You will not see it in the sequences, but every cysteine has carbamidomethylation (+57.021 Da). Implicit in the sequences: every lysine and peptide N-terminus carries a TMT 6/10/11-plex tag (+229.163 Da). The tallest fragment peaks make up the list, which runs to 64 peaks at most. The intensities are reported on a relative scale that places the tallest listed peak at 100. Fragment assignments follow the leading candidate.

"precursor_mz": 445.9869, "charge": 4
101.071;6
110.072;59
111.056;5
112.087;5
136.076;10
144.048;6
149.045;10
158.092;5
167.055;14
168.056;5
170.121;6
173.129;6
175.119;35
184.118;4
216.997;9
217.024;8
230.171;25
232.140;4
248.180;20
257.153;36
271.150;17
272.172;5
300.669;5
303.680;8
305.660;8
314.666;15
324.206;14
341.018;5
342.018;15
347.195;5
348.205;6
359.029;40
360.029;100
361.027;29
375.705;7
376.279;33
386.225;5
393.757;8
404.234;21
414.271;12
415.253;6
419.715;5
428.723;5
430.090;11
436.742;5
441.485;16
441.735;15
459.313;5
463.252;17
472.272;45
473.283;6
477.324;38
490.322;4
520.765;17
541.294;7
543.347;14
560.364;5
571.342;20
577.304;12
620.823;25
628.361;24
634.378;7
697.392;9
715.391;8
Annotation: 175.119 y1 +R, 324.206 y3^2+ +KD, 463.252 y5^2+ +YD, 520.765 y6^2+ +D, 577.304 y7^2+ +L, 620.823 y8^2+ +S, 404.234 b2 +SS, 541.294 b3 +H, 271.150 b3^2+, 314.666 b4^2+ +S, 428.723 b6^2+ +LD, 158.092 y1-NH3, 386.225 b2-H2O, 305.660 b4-H2O^2+, 419.715 b6-H2O^2+, 441.485 p-H2O^4+, 110.072 Imm-H, 112.087 Imm-R-NH3, 136.076 Imm-Y, 230.171 cleaved tag, 441.735 p-H2O^4+ isotope
Possible peptides:
1) SSHSLDYDKDR (confident)
Calculated monoisotopic mass: 1779.9157 Da; Share of listed intensity explained: 35%; Bonds covered: 7 of 10; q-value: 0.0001; Observed mass: 1779.918 Da; Residues whose order the peaks leave open: S1-S2, Y7-D8, K9-D10

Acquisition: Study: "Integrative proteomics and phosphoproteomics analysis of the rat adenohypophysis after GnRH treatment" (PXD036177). Source organism: Rattus norvegicus. The digesting enzyme was trypsin. Fragmentation was carried out by HCD, with Q Exactive HF as the instrument.